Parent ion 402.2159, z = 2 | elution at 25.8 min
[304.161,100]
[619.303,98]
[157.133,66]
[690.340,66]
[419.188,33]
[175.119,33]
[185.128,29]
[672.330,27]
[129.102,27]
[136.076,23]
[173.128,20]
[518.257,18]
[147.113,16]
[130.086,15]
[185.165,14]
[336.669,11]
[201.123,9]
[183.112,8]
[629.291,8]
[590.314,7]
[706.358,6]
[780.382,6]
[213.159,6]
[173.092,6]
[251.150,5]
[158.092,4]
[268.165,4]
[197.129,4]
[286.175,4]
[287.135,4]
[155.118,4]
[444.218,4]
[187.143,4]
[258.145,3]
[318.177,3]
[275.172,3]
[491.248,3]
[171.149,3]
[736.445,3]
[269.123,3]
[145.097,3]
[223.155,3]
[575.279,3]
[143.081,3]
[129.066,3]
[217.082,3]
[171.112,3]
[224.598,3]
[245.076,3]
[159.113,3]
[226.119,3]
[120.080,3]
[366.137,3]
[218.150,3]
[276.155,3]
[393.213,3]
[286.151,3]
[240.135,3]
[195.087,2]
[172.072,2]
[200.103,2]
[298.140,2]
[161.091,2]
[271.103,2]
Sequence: LATVDER, probability 99%
Modifications: none
Chemical formula: C33H58N10O13
Monoisotopic mass: 802.4185 Da
Explained intensity: 71%
Bond coverage: 6 of 6
Cleavage: one end was not made by the enzyme
Fragment assignments:
175.119 y1 +R
304.161 y2 +E
419.188 y3 +D
518.257 y4 +V
619.303 y5 +T
690.340 y6 +A
185.128 b2 +LA
286.175 b3 +T
158.092 y1-NH3
286.151 y2-H2O
287.135 y2-NH3
672.330 y6-H2O
336.669 y6-H2O++
268.165 b3-H2O
157.133 a2
393.213 precursor-H2O++
145.097 internal AT-CO
173.092 internal AT
173.128 internal TV-CO
183.112 internal TV-H2O
201.123 internal TV
217.082 internal DE-CO
245.076 internal DE

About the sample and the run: Derived from Marchantia polymorpha. Proteins were proteolysed with trypsin. Instrument: Orbitrap Exploris 480 (fragmentation by HCD).